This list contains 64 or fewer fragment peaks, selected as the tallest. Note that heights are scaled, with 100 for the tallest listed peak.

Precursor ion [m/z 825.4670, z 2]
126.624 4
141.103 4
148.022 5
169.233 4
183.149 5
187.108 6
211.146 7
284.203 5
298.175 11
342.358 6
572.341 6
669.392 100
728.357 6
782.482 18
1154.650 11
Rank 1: DVAPISWVLPPGLSAK
Certainty: 0.90
Also possible: none found
Modified residues: none
Chemical formula: C78H124N18O21
Mass error: +0.4 ppm
Order not fixed by the main ion series: D1-I5, S6-V8, P11-K16
Fragment matches: 183.149: PI-CO internal; 187.108: a2; 211.146: PI internal; 298.175: PIS internal; 572.341: y6; 669.392: y7; 782.482: y8; 1154.650: y11

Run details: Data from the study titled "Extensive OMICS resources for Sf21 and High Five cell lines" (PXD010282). Organisms in this study: Spodoptera frugiperda and Trichoplusia ni. Sample conditions: strain: High Five; material: cells; extract: tryptic peptides, high pH reversed-phase prefractionated; method: MaxQuant Andromeda peak list, HCD FTMS. Digestion: trypsin. These are deconvoluted peaks, so an ion of higher charge, the precursor included, can appear at its 1+ m/z.